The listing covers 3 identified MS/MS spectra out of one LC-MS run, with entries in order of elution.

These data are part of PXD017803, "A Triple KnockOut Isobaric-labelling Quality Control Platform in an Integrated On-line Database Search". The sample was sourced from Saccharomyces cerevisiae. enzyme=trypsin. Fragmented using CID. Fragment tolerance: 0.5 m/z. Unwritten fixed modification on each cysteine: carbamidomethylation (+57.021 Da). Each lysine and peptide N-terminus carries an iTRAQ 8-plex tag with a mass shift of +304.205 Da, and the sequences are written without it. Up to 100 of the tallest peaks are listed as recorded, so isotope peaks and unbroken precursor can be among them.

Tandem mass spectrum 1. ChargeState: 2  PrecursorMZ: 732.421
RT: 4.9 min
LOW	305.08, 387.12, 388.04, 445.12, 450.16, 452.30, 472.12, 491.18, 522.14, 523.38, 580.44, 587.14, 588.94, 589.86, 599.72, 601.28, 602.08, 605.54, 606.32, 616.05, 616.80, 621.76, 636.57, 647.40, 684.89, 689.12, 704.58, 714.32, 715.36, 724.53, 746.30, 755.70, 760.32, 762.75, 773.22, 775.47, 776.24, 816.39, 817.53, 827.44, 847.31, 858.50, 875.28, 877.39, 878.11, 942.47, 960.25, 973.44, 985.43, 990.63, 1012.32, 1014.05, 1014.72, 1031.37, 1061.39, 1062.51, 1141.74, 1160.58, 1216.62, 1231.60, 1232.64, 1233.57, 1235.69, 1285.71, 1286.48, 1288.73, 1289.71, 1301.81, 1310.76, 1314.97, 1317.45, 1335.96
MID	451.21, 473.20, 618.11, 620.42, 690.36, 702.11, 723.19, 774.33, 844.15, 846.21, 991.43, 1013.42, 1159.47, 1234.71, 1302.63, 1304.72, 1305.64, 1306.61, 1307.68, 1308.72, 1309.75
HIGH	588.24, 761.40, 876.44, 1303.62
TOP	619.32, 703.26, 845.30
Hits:
1. PADDAAPAK: 0.99
Calculated mass: 1462.8241 Da | Matched intensity: 64% | Backbone bonds with an ion: 7 of 8 | Protein match: Elongation factor 1-gamma 2 (TEF4, P36008) | Protein positions: 241-249 | Protein's organism: Saccharomyces cerevisiae | Order taken from the database: P1-A2
Annotated peaks: y1 451.21, y2 522.14, y3 619.32, y4 690.36, y5 761.40, y6 876.44, y7 991.43, b2 473.20, b3 588.24, b4 703.26, b5 774.33, b6 845.30, b8 1013.42, y3-18 601.28, y1 13C 452.30, y3 13C 620.42, b5 13C 775.47, b6 13C 846.21, y6 13C 877.39

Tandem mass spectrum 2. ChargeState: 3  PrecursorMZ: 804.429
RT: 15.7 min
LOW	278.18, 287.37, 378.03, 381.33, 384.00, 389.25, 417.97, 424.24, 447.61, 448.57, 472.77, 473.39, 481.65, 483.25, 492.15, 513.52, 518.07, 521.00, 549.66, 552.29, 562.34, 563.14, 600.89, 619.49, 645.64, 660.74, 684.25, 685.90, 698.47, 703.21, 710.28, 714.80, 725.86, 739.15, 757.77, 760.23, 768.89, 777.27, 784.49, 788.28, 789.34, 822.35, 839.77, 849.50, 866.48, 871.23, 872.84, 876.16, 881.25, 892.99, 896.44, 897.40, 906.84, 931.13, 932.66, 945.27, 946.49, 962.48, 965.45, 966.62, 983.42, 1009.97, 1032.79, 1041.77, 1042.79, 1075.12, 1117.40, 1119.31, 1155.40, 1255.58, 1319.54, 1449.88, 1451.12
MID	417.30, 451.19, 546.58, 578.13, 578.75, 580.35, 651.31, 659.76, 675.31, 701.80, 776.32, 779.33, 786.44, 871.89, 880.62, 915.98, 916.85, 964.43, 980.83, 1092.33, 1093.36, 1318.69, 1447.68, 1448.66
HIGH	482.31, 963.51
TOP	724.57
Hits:
1. LHEVISGDYEPSQAEK picked at isotope +1: 0.99
Calculated mass: 2409.2637 Da | Matched intensity: 62% | Backbone bonds with an ion: 11 of 15 | Protein match: DNA-binding protein RAP1 (RAP1, P11938) | Protein positions: 720-735 | Protein's organism: Saccharomyces cerevisiae | Order taken from the database: L1-E3, V4-I5, G7-D8
Annotated peaks: y1 451.19, y2 580.35, y3 651.31, y4 779.33, y5 866.48, y6 963.51, y6(2+) 482.31, y8 1255.58, y11(2+) 757.77, b3 684.25, b6 983.42, b8(2+) 578.13, b9 1318.69, b9(2+) 659.76, b10 1447.68, b10(2+) 724.57, b13(2+) 880.62, b14(2+) 915.98, y2-18 562.34, y6-17 946.49, y6 13C 964.43, b9 13C 1319.54, b10 13C 1448.66

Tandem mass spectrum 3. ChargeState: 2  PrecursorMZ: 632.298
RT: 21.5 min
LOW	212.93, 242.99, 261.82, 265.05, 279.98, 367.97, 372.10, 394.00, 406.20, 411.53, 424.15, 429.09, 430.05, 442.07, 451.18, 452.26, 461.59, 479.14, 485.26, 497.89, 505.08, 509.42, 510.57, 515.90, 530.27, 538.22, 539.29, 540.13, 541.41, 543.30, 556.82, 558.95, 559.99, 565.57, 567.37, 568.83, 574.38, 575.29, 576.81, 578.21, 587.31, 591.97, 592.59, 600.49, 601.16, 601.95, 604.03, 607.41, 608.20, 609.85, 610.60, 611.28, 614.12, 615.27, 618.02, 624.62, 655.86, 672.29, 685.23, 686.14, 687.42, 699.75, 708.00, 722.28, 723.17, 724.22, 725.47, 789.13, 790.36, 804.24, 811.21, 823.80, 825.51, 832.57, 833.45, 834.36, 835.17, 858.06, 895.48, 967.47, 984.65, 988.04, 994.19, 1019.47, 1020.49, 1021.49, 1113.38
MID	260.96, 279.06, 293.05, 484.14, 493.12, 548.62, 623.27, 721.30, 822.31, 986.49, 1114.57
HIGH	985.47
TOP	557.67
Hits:
1. TWETYEM: 0.99
Calculated mass: 1262.5796 Da | Matched intensity: 36% | Backbone bonds with an ion: 5 of 6 | Protein match: Small ribosomal subunit protein uS10 (RPS20, P38701) | Protein positions: 78-84 | Protein's organism: Saccharomyces cerevisiae | Order taken from the database: T1-W2
Annotated peaks: y2 279.06, y3 442.07, y4 543.30, y5 672.29, b3 721.30, b4 822.31, b5 985.47, b6 1114.57, y2-18 260.96, prec-18(2+) 623.27, b3 13C 722.28, b5 13C 986.49